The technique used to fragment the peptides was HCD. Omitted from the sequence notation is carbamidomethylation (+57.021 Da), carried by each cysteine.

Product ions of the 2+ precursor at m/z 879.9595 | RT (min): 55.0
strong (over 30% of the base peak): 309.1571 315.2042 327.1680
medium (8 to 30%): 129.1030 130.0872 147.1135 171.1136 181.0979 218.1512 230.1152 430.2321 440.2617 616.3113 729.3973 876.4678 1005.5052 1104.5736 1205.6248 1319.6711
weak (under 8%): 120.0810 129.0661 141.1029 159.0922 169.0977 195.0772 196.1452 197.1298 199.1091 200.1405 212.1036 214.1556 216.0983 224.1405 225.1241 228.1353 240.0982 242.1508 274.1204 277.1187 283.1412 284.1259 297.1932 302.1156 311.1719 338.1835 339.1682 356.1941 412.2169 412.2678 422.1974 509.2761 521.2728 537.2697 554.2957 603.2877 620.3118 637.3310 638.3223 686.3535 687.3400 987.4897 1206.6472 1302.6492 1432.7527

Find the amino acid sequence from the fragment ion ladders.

Precursor record: m/z 879.9595 | charge 2+ | neutral mass 1757.904 Da.

Stepping through the y ions from the C-terminus, beginning from water plus a proton (19.018):
y1 147.1135: +128.0957 = K
y2 218.1512: +71.0377 = A
y3 315.2042: +97.0530 = P
y4 430.2321: +115.0279 = D
y5 616.3113: +186.0792 = W
y6 729.3973: +113.0860 = L/I
y7 876.4678: +147.0705 = F
y8 1005.5052: +129.0374 = E
y9 1104.5736: +99.0684 = V
y10 1205.6248: +101.0512 = T
y11 1319.6711: +114.0463 = N
y12 1432.7527: +113.0816 = L/I
From the last y ion up to MH+: 326.16 = residues left unassigned

b ladder as read from the N-terminus, with a proton (1.007) as the base:
b2 199.1091: +198.1018 = a gap (could be P + T, in either order)
b3 327.1680: +128.0589 = Q
b5 554.2957: +227.1277 = a gap (could be A + R, or L/I + N, or Q + V, in either order)

Sequence with mass gaps: [gap 198.1018]QLNTVEFLWDPAK. L stands for leucine or isoleucine, which have the same mass.

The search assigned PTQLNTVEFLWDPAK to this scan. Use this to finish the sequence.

- PT: calculated 198.100, observed 198.1018
Peptide mass: 1757.899 Da (calculated).

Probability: 99%
Annotated peaks:
* 147.1135 = y1+ +K
* 218.1512 = y2+ +A
* 315.2042 = y3+ +P
* 430.2321 = y4+ +D
* 616.3113 = y5+ +W
* 729.3973 = y6+ +L
* 876.4678 = y7+ +F
* 1005.5052 = y8+ +E
* 1104.5736 = y9+ +V
* 1205.6248 = y10+ +T
* 1319.6711 = y11+ +N
* 1432.7527 = y12+ +L
* 199.1091 = b2+ +PT
* 327.1680 = b3+ +Q
* 554.2957 = b5+ +LN
* 129.1030 = y1-H2O+
* 130.0872 = y1-NH3+
* 200.1405 = y2-H2O+
* 297.1932 = y3-H2O+
* 412.2169 = y4-H2O+
* 987.4897 = y8-H2O+
* 1302.6492 = y11-NH3+
* 181.0979 = b2-H2O+
* 309.1571 = b3-H2O+
* 537.2697 = b5-NH3+
* 637.3310 = b6-H2O+
* 638.3223 = b6-NH3+
* 171.1136 = a2+
* 141.1029 = PA-CO internal
* 169.0977 = PA internal
* 212.1036 = TQ-H2O internal
* 214.1556 = QL-CO internal
* 216.0983 = NT internal
* 228.1353 = LN internal
* 230.1152 = TQ internal
* 242.1508 = QL internal
* 274.1204 = WD-CO internal
* 277.1187 = EF internal
* 284.1259 = DPA internal
* 302.1156 = WD internal
* 356.1941 = QLN internal
* 120.0810 = imm F
* 159.0922 = imm W